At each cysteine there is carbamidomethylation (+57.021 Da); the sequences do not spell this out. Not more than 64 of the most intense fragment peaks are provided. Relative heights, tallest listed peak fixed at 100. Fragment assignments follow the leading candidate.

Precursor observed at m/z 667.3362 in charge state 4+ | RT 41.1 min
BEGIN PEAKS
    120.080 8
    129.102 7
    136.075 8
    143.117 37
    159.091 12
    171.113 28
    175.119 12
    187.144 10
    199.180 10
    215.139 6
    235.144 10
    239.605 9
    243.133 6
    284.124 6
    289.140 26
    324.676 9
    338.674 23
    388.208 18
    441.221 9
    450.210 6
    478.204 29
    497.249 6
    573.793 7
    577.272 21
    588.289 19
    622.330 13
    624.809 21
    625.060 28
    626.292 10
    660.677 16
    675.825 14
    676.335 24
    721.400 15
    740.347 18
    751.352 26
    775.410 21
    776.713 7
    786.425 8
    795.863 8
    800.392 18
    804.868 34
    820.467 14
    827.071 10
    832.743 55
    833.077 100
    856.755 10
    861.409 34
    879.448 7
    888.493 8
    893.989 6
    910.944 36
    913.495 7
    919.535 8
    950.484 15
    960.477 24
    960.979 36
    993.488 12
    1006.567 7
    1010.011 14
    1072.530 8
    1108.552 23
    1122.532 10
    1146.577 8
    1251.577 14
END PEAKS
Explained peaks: 175.119 y1 +R | 441.221 y3 +HE | 588.289 y4 +F | 751.352 y5 +Y | 879.448 y6 +K | 993.488 y7 +N | 497.249 y7++ | 1122.532 y8 +E | 1251.577 y9 +E | 626.292 y9++ | 675.825 y10++ +V | 740.347 y11++ +E | 804.868 y12++ +E | 861.409 y13++ +I | 910.944 y14++ +V | 960.477 y15++ +V | 1010.011 y16++ +V | 776.713 y19+++ +DGH | 800.392 y20+++ +A | 832.743 y21+++ +P | 624.809 y21++++ | 171.113 b2 +VA | 795.863 y12-H2O++ | 143.117 a2 | 215.139 int(IE-CO) | 243.133 int(IE) | 284.124 int(PAD) | 478.204 int(PADGH) | 577.272 int(PADGHV) | 120.080 Imm-F | 136.075 Imm-Y | 625.060 y21++++ isotope | 833.077 y21+++ isotope | 960.979 y15++ isotope
Ranked matches: {"VAPADGHVVVIEEVEENKYFHER": "confident"}
Molecular formula: C119H180N32O38 | Precursor error: +0.8 ppm | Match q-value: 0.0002 | Order taken from the database: V1-A2, D5-H7, H21-E22

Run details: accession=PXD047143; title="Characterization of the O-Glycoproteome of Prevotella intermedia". The sample comes from Prevotella intermedia ATCC 25611 = DSM 20706. Sample conditions: strain: ATCC 25611. The peptides come from proteins digested with trypsin. Spectra from Orbitrap Fusion Lumos.